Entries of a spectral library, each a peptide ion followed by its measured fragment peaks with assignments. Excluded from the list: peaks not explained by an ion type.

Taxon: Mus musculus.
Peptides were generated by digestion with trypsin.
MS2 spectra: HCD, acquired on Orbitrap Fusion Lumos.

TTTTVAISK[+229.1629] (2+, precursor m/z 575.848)
1) m=171.1128 h=0.012 int. VA
2) m=173.1285 h=0.038 int. TV-CO
3) m=175.1078 h=0.096 a2
4) m=183.1128 h=0.014 int. TV-H2O
5) m=185.0921 h=0.213 b2-H2O
6) m=201.1235 h=0.039 int. TV
7) m=203.1027 h=0.178 b2
8) m=230.1703 h=0.131 cleaved tag
9) m=272.1607 h=0.030 int. TVA
10) m=284.1608 h=0.090 int. TTV-H2O
11) m=286.1400 h=0.114 b3-H2O
12) m=302.1713 h=0.024 int. TTV
13) m=373.2085 h=0.027 int. TTVA
14) m=376.2760 h=0.237 y1
15) m=387.1877 h=0.158 b4-H2O
16) m=405.1981 h=0.015 b4
17) m=445.2975 h=0.015 y2-H2O
18) m=463.3081 h=0.769 y2
19) m=486.2563 h=0.031 b5-H2O
20) m=557.2936 h=0.017 b6-H2O
21) m=558.3816 h=0.015 y3-H2O
22) m=629.4186 h=0.017 y4-H2O
23) m=647.4290 h=1.000 y4
24) m=746.4971 h=0.250 y5
25) m=847.5446 h=0.116 y6
26) m=948.5920 h=0.051 y7
Chance of being right: 0.99

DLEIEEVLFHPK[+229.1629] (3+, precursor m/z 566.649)
1) m=120.0806 h=0.057 Imm-F
2) m=201.1232 h=0.848 a2
3) m=215.1389 h=0.109 int. LE-CO
4) m=229.1181 h=0.231 b2
5) m=230.1699 h=0.137 cleaved tag
6) m=241.0819 h=0.027 int. EE-H2O
7) m=243.1339 h=0.080 int. LE
8) m=257.1390 h=0.023 int. FH-CO
9) m=259.0923 h=0.109 int. EE
10) m=285.1343 h=0.041 int. FH
11) m=305.6976 h=0.069 y3²⁺
12) m=340.1501 h=0.059 b3-H2O
13) m=358.1610 h=0.136 b3
14) m=372.1769 h=0.072 int. EIE
15) m=376.2756 h=0.254 y1
16) m=398.2186 h=0.029 int. LFH
17) m=453.2349 h=0.027 b4-H2O
18) m=471.2447 h=0.047 b4
19) m=473.3287 h=1.000 y2
20) m=501.2199 h=0.026 int. EIEE
21) m=582.2763 h=0.033 b5-H2O
22) m=610.3872 h=0.120 y3
23) m=757.4555 h=0.072 y4
24) m=870.5392 h=0.062 y5
25) m=871.5422 h=0.063 y5+i
Chance of being right: 0.99

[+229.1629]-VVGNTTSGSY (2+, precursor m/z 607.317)
1) m=136.0756 h=0.348 Imm-Y
2) m=145.0607 h=0.137 int. SG
3) m=182.0811 h=0.561 y1
4) m=230.1701 h=0.302 cleaved tag
5) m=232.0927 h=0.113 int. SGS
6) m=251.1026 h=0.178 y2-H2O
7) m=269.1132 h=0.249 y2
8) m=301.2437 h=0.185 a1
9) m=308.1240 h=0.165 y3-H2O
10) m=329.2386 h=0.481 b1
11) m=395.1557 h=0.037 y4-H2O
12) m=400.3121 h=0.045 a2
13) m=428.3069 h=0.408 b2
14) m=485.3285 h=0.401 b3
15) m=571.3766 h=0.136 a4
16) m=599.3713 h=1.000 b4
17) m=672.4238 h=0.271 a5
18) m=682.4080 h=0.310 b5-H2O
19) m=700.4186 h=0.642 b5
20) m=773.4709 h=0.122 a6
21) m=783.4557 h=0.178 b6-H2O
22) m=801.4661 h=0.273 b6
23) m=860.5026 h=0.126 a7
24) m=870.4877 h=0.097 b7-H2O
25) m=888.4975 h=0.161 b7
26) m=927.5081 h=0.074 b8-H2O
27) m=945.5187 h=0.165 b8
28) m=1004.5565 h=0.047 a9
29) m=1014.5418 h=0.052 b9-H2O
30) m=1032.5503 h=0.043 b9
Chance of being right: 0.99

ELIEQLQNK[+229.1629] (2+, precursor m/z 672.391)
1) m=199.1803 h=0.052 int. LI-CO
2) m=214.1550 h=0.057 int. QL-CO
3) m=215.1389 h=0.906 a2
4) m=225.1232 h=0.186 b2-H2O
5) m=227.1752 h=0.036 int. LI
6) m=230.1700 h=0.541 cleaved tag
7) m=240.0977 h=0.212 int. EQ-H2O
8) m=242.1498 h=0.091 int. QL
9) m=243.1337 h=0.951 b2
10) m=258.1084 h=0.187 int. EQ
11) m=338.2073 h=0.155 b3-H2O
12) m=353.1819 h=0.125 int. IEQ-H2O
13) m=356.2179 h=0.122 b3
14) m=370.2080 h=0.030 int. QLQ
15) m=371.1922 h=0.208 int. IEQ
16) m=376.2756 h=0.486 y1
17) m=467.2504 h=0.051 b4-H2O
18) m=473.2916 h=0.120 y2-NH3
19) m=484.2767 h=0.038 int. LIEQ
20) m=485.2602 h=0.049 b4
21) m=490.3185 h=0.916 y2
22) m=595.3073 h=0.025 b5-H2O
23) m=600.3662 h=0.114 y3-H2O
24) m=601.3502 h=0.437 y3-NH3
25) m=618.3767 h=1.000 y3
26) m=714.4330 h=0.068 y4-NH3
27) m=731.4607 h=0.764 y4
28) m=842.4922 h=0.245 y5-NH3
29) m=859.5186 h=0.373 y5
30) m=970.5509 h=0.105 y6-H2O
31) m=971.5341 h=0.093 y6-NH3
32) m=988.5610 h=0.363 y6
33) m=1084.6163 h=0.034 y7-NH3
34) m=1101.6445 h=0.085 y7
Chance of being right: 0.98

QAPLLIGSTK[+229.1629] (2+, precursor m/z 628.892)
1) m=169.0970 h=0.013 int. AP
2) m=172.1080 h=0.068 a2
3) m=182.0923 h=0.097 b2-H2O
4) m=183.0763 h=0.011 b2-NH3
5) m=183.1491 h=0.272 int. PL-CO
6) m=199.1805 h=0.059 int. LL-CO
7) m=200.1030 h=0.047 b2
8) m=211.1441 h=0.346 int. PL
9) m=227.1754 h=0.028 int. LL
10) m=230.1701 h=0.144 cleaved tag
11) m=279.1453 h=0.026 b3-H2O
12) m=280.1293 h=0.206 b3-NH3
13) m=282.1814 h=0.029 int. APL
14) m=297.1559 h=0.059 b3
15) m=324.2283 h=0.240 int. PLL
16) m=376.2758 h=0.142 y1
17) m=382.2452 h=0.011 a4
18) m=392.2294 h=0.062 b4-H2O
19) m=393.2134 h=0.111 b4-NH3
20) m=395.2654 h=0.022 int. APLL
21) m=410.2401 h=0.021 b4
22) m=437.3120 h=0.013 int. PLLI
23) m=459.3134 h=0.024 y2-H2O
24) m=477.3232 h=0.118 y2
25) m=495.3293 h=0.021 a5
26) m=505.3137 h=0.024 b5-H2O
27) m=506.2973 h=0.020 b5-NH3
28) m=523.3227 h=0.023 b5
29) m=564.3555 h=0.170 y3
30) m=603.3664 h=0.048 y4-H2O
31) m=620.3735 h=0.017 prec-NH3²⁺
32) m=621.3768 h=1.000 y4
33) m=716.4501 h=0.028 y5-H2O
34) m=734.4606 h=0.622 y5
35) m=829.5339 h=0.010 y6-H2O
36) m=847.5444 h=0.281 y6
37) m=960.6285 h=0.071 y7
38) m=1057.6803 h=0.148 y8
Chance of being right: 0.99

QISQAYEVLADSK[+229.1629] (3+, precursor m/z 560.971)
1) m=136.0757 h=0.286 Imm-Y
2) m=157.1336 h=0.054 int. LA-CO
3) m=185.1285 h=0.040 int. LA
4) m=198.0874 h=0.038 int. SQ-H2O
5) m=207.1129 h=0.037 int. AY-CO
6) m=214.1552 h=0.110 a2
7) m=216.0980 h=0.134 int. SQ
8) m=230.1703 h=0.255 cleaved tag
9) m=235.1078 h=0.049 int. AY
10) m=242.1500 h=0.059 b2
11) m=287.1353 h=0.109 int. SQA
12) m=293.1135 h=0.118 int. YE
13) m=311.1717 h=0.066 b3-H2O
14) m=312.1557 h=0.036 b3-NH3
15) m=329.1824 h=0.048 b3
16) m=364.1508 h=0.057 int. AYE
17) m=376.2762 h=0.420 y1
18) m=439.2306 h=0.071 b4-H2O
19) m=440.2144 h=0.104 b4-NH3
20) m=445.2978 h=0.036 y2-H2O
21) m=450.1989 h=0.042 int. SQAY
22) m=457.2412 h=0.049 b4
23) m=463.3084 h=1.000 y2
24) m=492.2093 h=0.043 int. QAYE
25) m=510.2677 h=0.119 b5-H2O
26) m=511.2516 h=0.241 b5-NH3
27) m=528.2783 h=0.178 b5
28) m=578.3353 h=0.899 y3
29) m=631.3619 h=0.093 y4-H2O
30) m=649.3722 h=0.854 y4
31) m=673.3309 h=0.064 b6-H2O
32) m=691.3413 h=0.083 b6
33) m=762.4562 h=0.220 y5
34) m=802.3732 h=0.194 b7-H2O
35) m=803.3745 h=0.200 b7-H2O+i
36) m=820.3838 h=0.153 b7
37) m=821.3868 h=0.154 b7+i
38) m=901.4418 h=0.057 b8-H2O
39) m=919.4519 h=0.039 b8
40) m=920.4551 h=0.042 b8+i
Chance of being right: 0.99